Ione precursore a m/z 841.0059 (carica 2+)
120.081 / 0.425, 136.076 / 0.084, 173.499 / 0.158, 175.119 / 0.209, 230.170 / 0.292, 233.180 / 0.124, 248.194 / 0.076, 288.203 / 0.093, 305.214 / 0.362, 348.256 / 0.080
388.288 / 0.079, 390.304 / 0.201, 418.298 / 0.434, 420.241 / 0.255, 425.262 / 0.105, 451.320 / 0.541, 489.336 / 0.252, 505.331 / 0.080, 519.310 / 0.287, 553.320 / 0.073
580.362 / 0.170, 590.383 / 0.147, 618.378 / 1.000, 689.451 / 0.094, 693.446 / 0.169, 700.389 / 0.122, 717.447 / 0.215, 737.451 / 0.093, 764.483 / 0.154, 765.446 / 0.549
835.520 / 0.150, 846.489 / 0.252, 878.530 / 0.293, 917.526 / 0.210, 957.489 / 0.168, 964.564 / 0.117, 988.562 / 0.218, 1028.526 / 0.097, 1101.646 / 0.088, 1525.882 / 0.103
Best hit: (tmtpro)-LAEVEAALEK(tmtpro) (99%)
Modifications: a TMTpro tag on the N-terminus and a TMTpro tag on K10 | Molecular formula: C63[13C]14H131N13[15N]4O23 | Explained intensity: 55% | Cleavages seen: 9 of 9 | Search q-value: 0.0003 | Source protein: Plectin (Plec, P30427) | Residues: 1502-1511 | Order taken from the database: none
Fragment annotation: 451.320 (y1); 580.362 (y2); 693.446 (y3); 764.483 (y4); 835.520 (y5); 964.564 (y6); 418.298 (b1); 489.336 (b2); 618.378 (b3); 717.447 (b4); 846.489 (b5); 917.526 (b6); 988.562 (b7); 1101.646 (b8); 390.304 (a1); 590.383 (a3); 689.451 (a4); 305.214 (cleaved tag)

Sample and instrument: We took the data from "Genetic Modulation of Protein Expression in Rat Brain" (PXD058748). Material from Rattus norvegicus was analysed. Experimental condition: material: whole brain. The digest was prepared with trypsin. Fragment spectra were generated by HCD and measured on Orbitrap Fusion.